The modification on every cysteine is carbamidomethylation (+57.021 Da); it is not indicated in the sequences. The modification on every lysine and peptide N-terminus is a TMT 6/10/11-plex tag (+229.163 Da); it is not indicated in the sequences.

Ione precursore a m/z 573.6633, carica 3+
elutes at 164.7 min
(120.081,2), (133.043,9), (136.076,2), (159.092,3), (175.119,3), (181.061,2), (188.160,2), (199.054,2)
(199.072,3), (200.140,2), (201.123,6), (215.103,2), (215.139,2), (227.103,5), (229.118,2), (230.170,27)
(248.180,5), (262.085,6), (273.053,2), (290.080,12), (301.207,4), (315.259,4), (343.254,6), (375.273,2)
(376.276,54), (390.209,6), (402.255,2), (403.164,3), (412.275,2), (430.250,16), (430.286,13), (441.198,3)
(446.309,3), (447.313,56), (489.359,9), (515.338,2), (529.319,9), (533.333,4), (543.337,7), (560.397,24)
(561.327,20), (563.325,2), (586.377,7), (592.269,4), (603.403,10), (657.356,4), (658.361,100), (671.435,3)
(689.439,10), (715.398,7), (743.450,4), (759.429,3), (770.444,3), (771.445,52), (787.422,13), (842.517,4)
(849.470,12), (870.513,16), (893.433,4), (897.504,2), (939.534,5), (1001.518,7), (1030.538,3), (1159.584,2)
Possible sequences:
1. AEIDLVCELAK	99%
PTMs: only the fixed ones
Elemental formula: C70[13C]8H133N15[15N]2O23S
Monoisotopic mass: 1717.9690 Da
Share of listed intensity explained: 72%
Bonds covered: 10 of 10
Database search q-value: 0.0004
Source protein: Monofunctional C1-tetrahydrofolate synthase, mitochondrial (MTHFD1L, Q6UB35)
Protein positions: 808-818
Species: Homo sapiens
Identified fragments:
(120.081,2) = ?, (133.043,9) = C(cam) immonium, (136.076,2) = ?, (159.092,3) = ?, (175.119,3) = ?, (181.061,2) = ?, (188.160,2) = ?, (199.054,2) = ?
(199.072,3) = ?, (200.140,2) = ?, (201.123,6) = internal-ID-CO, (215.103,2) = ?, (215.139,2) = ?, (227.103,5) = ?, (229.118,2) = internal-ID, (230.170,27) = tag ion
(248.180,5) = ?, (262.085,6) = internal-CE-CO, (273.053,2) = ?, (290.080,12) = internal-CE, (301.207,4) = b1, (315.259,4) = ?, (343.254,6) = ?, (375.273,2) = ?
(376.276,54) = y1, (390.209,6) = ?, (402.255,2) = a2, (403.164,3) = internal-CEL, (412.275,2) = ?, (430.250,16) = b2, (430.286,13) = y2-NH3, (441.198,3) = ?
(446.309,3) = ?, (447.313,56) = y2, (489.359,9) = ?, (515.338,2) = a3, (529.319,9) = ?, (533.333,4) = ?, (543.337,7) = b3, (560.397,24) = y3
(561.327,20) = ?, (563.325,2) = ?, (586.377,7) = ?, (592.269,4) = ?, (603.403,10) = ?, (657.356,4) = ?, (658.361,100) = b4, (671.435,3) = y4-H2O
(689.439,10) = y4, (715.398,7) = ?, (743.450,4) = a5, (759.429,3) = ?, (770.444,3) = ?, (771.445,52) = b5, (787.422,13) = ?, (842.517,4) = a6
(849.470,12) = y5, (870.513,16) = b6, (893.433,4) = ?, (897.504,2) = ?, (939.534,5) = ?, (1001.518,7) = ?, (1030.538,3) = b7, (1159.584,2) = b8

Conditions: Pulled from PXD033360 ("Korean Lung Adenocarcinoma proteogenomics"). Source organism: Homo sapiens. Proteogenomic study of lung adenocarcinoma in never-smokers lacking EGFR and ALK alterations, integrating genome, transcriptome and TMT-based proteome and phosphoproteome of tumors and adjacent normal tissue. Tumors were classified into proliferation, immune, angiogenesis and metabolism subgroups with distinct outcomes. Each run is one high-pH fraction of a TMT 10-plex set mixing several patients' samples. Sample conditions: material: lung tissue; clinical group: never-smoker lung adenocarcinoma without EGFR or ALK alteration; extract: tryptic peptides, high-pH reversed-phase fraction, global proteome; fraction: 11. The digesting enzyme was trypsin. Instrument and fragmentation method: Q Exactive, HCD.